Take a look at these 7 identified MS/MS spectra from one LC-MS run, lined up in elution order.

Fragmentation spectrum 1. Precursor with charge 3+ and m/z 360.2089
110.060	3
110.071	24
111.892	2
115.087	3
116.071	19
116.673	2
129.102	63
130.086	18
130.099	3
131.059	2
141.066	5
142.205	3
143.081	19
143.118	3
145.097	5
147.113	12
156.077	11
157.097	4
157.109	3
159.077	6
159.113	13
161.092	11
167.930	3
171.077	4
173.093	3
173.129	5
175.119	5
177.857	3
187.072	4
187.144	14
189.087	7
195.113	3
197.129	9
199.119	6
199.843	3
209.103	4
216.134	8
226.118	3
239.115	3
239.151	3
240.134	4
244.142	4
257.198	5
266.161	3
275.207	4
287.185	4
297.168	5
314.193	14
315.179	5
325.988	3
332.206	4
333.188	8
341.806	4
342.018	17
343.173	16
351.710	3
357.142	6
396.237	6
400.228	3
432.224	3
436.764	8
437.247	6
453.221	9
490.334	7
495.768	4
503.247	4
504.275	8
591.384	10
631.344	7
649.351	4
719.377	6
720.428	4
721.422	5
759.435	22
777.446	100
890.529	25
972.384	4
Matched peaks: 147.113 (y1), 275.207 (y2), 490.334 (y4), 591.384 (y5), 720.428 (y6), 777.446 (y7), 890.529 (y8), 189.087 (b2), 129.102 (y1-H2O), 130.086 (y1-NH3), 257.198 (y2-H2O), 287.185 (y5-H2O++), 351.710 (y6-H2O++), 759.435 (y7-H2O), 436.764 (y8-H2O++), 171.077 (b2-H2O), 161.092 (a2)
First choice: STIGETSKKK
Reliability: 99%
Modifications: none; Precursor mass error: +1.7 ppm; Explained intensity: 45%

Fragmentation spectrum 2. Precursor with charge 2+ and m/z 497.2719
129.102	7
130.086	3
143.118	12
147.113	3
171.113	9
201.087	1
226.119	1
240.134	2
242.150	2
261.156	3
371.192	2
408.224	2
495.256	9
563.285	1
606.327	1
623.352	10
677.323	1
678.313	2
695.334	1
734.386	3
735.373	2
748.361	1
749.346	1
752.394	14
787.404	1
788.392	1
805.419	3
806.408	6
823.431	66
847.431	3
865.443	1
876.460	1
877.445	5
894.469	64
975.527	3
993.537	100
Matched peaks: 147.113 (y1), 261.156 (y2), 408.224 (y3), 495.256 (y4), 623.352 (y5), 752.394 (y6), 823.431 (y7), 894.469 (y8), 171.113 (b2), 242.150 (b3), 371.192 (b4), 847.431 (b8), 129.102 (y1-H2O), 130.086 (y1-NH3), 606.327 (y5-NH3), 734.386 (y6-H2O), 735.373 (y6-NH3), 805.419 (y7-H2O), 806.408 (y7-NH3), 876.460 (y8-H2O), 877.445 (y8-NH3), 143.118 (a2), 993.537 (prec), 201.087 (AE internal)
First choice: VAAEKSFNK
Reliability: 99%
Modifications: none; Precursor mass error: +0.2 ppm; Explained intensity: 95%

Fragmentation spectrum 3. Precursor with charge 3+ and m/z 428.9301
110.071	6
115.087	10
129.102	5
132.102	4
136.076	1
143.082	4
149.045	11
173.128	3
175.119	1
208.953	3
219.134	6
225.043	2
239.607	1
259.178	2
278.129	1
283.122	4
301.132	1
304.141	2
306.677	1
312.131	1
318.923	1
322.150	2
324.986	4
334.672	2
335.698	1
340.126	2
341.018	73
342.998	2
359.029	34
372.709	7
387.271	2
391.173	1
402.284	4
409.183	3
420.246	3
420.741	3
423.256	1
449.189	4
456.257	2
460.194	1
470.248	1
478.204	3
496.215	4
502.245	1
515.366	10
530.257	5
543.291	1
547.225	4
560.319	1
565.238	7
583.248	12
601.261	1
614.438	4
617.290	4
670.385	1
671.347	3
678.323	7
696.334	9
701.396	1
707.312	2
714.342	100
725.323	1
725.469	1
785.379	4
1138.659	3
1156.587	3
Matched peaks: 402.284 (y3), 515.366 (y4), 614.438 (y5), 456.257 (b4), 543.291 (b5), 671.347 (b6), 1138.659 (b10), 129.102 (y1-H2O), 725.469 (y6-NH3), 423.256 (prec-NH3+++)
First choice: KQQASQVLVRK
Reliability: 90%
Modifications: none; Precursor mass error: +0.9 ppm; Explained intensity: 8%
Probably co-isolated: AAPSHSSSL, charge 2, m/z 428.71; its peaks: 132.102 (y1), 143.082 (b2), 219.134 (y2), 530.257 (y5), 617.290 (y6), 714.342 (y7), 725.323 (b8), 785.379 (y8)

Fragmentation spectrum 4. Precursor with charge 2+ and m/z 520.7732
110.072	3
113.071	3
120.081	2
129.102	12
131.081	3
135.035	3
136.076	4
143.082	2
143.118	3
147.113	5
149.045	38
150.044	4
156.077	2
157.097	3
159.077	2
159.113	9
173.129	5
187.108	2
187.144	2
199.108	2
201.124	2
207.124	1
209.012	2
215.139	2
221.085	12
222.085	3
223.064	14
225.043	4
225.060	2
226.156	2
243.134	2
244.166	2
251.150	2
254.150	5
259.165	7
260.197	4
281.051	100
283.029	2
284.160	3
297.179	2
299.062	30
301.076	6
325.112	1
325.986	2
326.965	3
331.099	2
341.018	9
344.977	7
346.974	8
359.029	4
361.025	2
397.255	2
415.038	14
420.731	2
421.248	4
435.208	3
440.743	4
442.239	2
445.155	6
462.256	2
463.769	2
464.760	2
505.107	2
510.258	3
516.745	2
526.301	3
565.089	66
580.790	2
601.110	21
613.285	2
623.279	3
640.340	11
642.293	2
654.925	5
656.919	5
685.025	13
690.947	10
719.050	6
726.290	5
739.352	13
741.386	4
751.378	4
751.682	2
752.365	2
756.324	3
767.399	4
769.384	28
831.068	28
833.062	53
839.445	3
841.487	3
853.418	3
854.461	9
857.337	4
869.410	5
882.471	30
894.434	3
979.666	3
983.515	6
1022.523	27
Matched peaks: 147.113 (y1), 260.197 (y2), 397.255 (y3), 526.301 (y4), 640.340 (y5), 769.384 (y6), 882.471 (y7), 983.515 (y8), 159.077 (b2), 894.434 (b8), 129.102 (y1-H2O), 751.378 (y6-H2O), 752.365 (y6-NH3), 254.150 (b3-H2O), 131.081 (a2), 244.166 (a3), 110.072 (immonium H)
First choice: GTLENEHLK
Reliability: 90%
Modifications: none; Precursor mass error: +1.9 ppm; Explained intensity: 16%

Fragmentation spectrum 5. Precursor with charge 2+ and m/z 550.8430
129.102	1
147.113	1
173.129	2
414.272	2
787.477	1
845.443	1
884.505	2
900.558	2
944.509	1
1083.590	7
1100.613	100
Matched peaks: 147.113 (y1), 787.477 (y6), 900.558 (y7), 129.102 (y1-H2O), 173.129 (a2)
First choice: SILQERVKK
Reliability: 90%
Modifications: none; Precursor mass error: +0.1 ppm; Explained intensity: 6%

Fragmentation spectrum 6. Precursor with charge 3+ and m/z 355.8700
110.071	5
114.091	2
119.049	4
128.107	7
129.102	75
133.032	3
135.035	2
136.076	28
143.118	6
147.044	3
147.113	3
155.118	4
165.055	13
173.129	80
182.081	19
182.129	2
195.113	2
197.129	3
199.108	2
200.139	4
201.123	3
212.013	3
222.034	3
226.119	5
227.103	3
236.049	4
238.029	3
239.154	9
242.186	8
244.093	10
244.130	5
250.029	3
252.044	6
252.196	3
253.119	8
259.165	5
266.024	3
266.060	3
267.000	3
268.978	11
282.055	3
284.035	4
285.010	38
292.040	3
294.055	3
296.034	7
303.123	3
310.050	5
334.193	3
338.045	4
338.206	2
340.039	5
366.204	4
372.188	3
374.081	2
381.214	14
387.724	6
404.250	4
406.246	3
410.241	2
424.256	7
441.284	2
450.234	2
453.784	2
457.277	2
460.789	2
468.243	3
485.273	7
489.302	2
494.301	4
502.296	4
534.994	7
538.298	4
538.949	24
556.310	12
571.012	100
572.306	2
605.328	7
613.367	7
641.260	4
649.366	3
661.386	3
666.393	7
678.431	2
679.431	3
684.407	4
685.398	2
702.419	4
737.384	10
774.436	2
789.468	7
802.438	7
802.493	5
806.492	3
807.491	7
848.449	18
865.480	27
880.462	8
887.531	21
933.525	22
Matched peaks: 182.081 (y1), 253.119 (y2), 381.214 (y3), 494.301 (y4), 737.384 (y6), 865.480 (y7), 201.123 (b2), 572.306 (b5), 605.328 (y5-NH3), 848.449 (y7-NH3), 334.193 (b6-H2O++), 173.129 (a2), 372.188 (KDQ internal), 441.284 (QLKA internal), 485.273 (IKDQ internal), 136.076 (immonium Y)
First choice: SIKDQLKAY
Reliability: 99%
Modifications: none; Precursor mass error: +1.5 ppm; Explained intensity: 27%

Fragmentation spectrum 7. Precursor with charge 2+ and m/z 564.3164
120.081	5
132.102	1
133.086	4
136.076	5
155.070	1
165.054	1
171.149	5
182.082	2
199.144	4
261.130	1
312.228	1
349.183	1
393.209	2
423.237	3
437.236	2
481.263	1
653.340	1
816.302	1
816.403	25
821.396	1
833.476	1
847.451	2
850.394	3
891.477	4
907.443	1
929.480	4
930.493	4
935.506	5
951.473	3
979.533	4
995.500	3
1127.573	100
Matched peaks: 182.082 (y1), 816.403 (y6), 929.480 (y7), 199.144 (b2), 312.228 (b3), 171.149 (a2), 120.081 (immonium F), 136.076 (immonium Y)
First choice: VVLPARYFY
Reliability: 90%
Modifications: none; Precursor mass error: +0.6 ppm; Explained intensity: 25%

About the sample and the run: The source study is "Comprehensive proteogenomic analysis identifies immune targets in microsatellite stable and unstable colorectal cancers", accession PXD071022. Organism: Homo sapiens. Sample details: material: primary tumor tissue (colon); clinical group: colorectal adenocarcinoma; extract: HLA class I peptides (W6/32 immunoprecipitation). Protease: none. The instrument in this experiment was Orbitrap Ascend.